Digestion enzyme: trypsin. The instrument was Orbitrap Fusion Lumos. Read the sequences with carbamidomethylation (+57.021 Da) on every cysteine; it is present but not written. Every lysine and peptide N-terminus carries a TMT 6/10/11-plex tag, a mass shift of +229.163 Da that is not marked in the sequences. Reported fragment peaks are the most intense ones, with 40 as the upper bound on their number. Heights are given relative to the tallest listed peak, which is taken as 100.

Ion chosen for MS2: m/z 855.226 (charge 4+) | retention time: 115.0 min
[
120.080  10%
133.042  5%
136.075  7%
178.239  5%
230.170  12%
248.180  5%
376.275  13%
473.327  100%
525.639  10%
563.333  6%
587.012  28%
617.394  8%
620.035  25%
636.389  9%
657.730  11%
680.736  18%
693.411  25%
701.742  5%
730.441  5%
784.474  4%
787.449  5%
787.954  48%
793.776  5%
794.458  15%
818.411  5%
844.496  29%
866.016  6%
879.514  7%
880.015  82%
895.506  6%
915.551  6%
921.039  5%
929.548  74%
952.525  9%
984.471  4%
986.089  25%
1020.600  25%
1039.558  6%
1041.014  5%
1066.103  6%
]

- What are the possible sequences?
  QRPKPPAPEDLAVICFTSGTTGYPK 0.99

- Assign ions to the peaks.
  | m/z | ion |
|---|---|
| 376.275 | y1 |
| 473.327 | y2 |
| 636.389 | y3 |
| 693.411 | y4 |
| 794.458 | y5 |
| 895.506 | y6 |
| 952.525 | y7 |
| 1039.558 | y8 |
| 617.394 | b7^2 |
| 730.441 | b9^2 |
| 787.954 | b10^2 |
| 525.639 | b10^3 |
| 844.496 | b11^2 |
| 563.333 | b11^3 |
| 880.015 | b12^2 |
| 587.012 | b12^3 |
| 929.548 | b13^2 |
| 620.035 | b13^3 |
| 986.089 | b14^2 |
| 657.730 | b14^3 |
| 1066.103 | b15^2 |
| 793.776 | b17^3 |
| 921.039 | b13-NH3^2 |
| 120.080 | imm F |
| 133.042 | imm C(cam) |
| 136.075 | imm Y |
| 230.170 | cleaved tag |

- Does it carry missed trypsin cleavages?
  Missed sites: 0.